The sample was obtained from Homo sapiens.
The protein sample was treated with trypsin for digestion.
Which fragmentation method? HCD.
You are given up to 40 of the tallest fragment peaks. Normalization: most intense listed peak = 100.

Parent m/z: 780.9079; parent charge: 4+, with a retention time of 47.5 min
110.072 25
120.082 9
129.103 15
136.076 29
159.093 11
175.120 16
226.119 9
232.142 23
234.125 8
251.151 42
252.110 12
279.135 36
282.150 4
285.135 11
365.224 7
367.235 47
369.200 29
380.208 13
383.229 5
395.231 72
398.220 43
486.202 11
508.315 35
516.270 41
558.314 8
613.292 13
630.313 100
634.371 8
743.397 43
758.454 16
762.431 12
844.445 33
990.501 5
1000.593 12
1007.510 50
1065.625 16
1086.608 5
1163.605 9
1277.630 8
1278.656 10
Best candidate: [Gln->pyro-Glu]-QGLLLLHNKTPSWDKENGVYTLNFHGR (99%)
Chemical formula: C142H214N40O40
Precursor mass error: +2.7 ppm
Explained intensity: 78%
Taxon: Homo sapiens
Precursor neutral mass: 3119.602 Da
Residues the ladder does not order: Q1-L4, L6-H7, N8-K9, T10-N17, G18-V19
Assignments:
* 110.072 = imm(H)
* 120.082 = imm(F)
* 136.076 = imm(Y)
* 159.093 = imm(W)
* 175.120 = y1
* 232.142 = y2
* 251.151 = internal LH
* 252.110 = internal HN
* 285.135 = internal FH
* 367.235 = a4
* 369.200 = y3
* 380.208 = internal HNK
* 395.231 = b4
* 486.202 = internal PSWD
* 508.315 = b5
* 516.270 = y4
* 613.292 = y5-NH3
* 630.313 = y5
* 743.397 = y6
* 758.454 = b7
* 844.445 = y7
* 1000.593 = b9
* 1007.510 = y8
* 1163.605 = y10